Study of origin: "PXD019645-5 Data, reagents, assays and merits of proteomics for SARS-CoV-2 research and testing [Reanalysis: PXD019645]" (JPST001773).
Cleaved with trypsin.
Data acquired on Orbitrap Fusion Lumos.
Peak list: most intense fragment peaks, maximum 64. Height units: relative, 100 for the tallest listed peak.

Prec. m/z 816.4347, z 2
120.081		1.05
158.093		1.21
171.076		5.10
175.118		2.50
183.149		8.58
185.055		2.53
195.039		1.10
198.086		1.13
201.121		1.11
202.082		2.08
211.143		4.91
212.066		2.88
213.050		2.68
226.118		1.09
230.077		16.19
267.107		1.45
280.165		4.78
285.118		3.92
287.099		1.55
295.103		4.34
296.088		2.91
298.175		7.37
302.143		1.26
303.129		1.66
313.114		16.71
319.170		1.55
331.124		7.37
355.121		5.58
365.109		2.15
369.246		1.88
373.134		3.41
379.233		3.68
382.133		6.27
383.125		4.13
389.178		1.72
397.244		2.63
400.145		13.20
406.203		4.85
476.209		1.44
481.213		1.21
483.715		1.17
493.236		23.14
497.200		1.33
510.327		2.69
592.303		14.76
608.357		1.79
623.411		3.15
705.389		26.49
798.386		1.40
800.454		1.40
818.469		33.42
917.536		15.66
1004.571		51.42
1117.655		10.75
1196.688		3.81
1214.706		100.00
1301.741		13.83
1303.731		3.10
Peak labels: {"y1-NH3": 158.093, "y1": 175.118, "int. PI-CO": 183.149, "int. IS": 201.121, "a2": 202.082, "int. PI": 211.143, "b2-H2O": 212.066, "b2-NH3": 213.050, "b2": 230.077, "int. SPI-H2O": 280.165, "int. SPI": 298.175, "y3-NH3": 302.143, "a3": 303.129, "b3-H2O": 313.114, "y3": 319.170, "b3": 331.124, "y4-NH3": 389.178, "int. PISV": 397.244, "b4-H2O": 400.145, "y4": 406.203, "y5-NH3": 476.209, "y5": 493.236, "b5-H2O": 497.200, "int. PISVI": 510.327, "y6": 592.303, "int. PISVIL": 623.411, "y7": 705.389, "y8-H2O": 800.454, "y8": 818.469, "y9": 917.536, "y10": 1004.571, "y11": 1117.655, "y12-H2O": 1196.688, "y12": 1214.706, "y13": 1301.741}
Possible sequences:
1) DNTSPISVILVSSGSR - 99%
Elemental formula: C68H118N20O26; Monoisotopic mass: 1630.8526 Da; Precursor error: +1.4 ppm; Order not shown by the fragments: D1-N2, G14-S15